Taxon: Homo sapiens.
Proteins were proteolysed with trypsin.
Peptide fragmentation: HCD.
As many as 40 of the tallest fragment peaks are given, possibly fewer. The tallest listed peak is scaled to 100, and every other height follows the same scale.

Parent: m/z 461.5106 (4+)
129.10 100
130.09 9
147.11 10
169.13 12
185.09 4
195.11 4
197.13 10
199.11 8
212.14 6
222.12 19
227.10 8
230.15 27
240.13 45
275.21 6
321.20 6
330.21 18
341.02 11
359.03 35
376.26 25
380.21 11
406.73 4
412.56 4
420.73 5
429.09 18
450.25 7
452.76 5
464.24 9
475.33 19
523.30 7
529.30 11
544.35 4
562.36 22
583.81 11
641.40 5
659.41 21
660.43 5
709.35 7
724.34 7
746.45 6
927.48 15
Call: EKPEKDKEISPSVTKK
Probability correct: 0.99
Other possibilities: none in contention
Modifications: none
Elemental formula: C80H139N21O28
Precursor error: +1.9 ppm
Matched intensity: 66%
From protein: RING1 and YY1-binding protein (RYBP, Q8N488)
Protein's organism: Homo sapiens
Order taken from the database: E1-K2, P3-I9
Fragment ions: y1+ (147.11) | y2+ (275.21) | y3+ (376.26) | y4+ (475.33) | y5+ (562.36) | y6+ (659.41) | y6++ (330.21) | y7+ (746.45) | y14+++ (529.30) | y1-H2O+ (129.10) | y1-NH3+ (130.09) | y5-H2O+ (544.35) | y6-H2O+ (641.40) | y6-H2O++ (321.20) | b2-H2O+ (240.13) | b6-H2O+ (709.35) | b10-H2O++ (583.81) | a2+ (230.15) | internal SP (185.09) | internal PE-CO (199.11) | internal PE (227.10)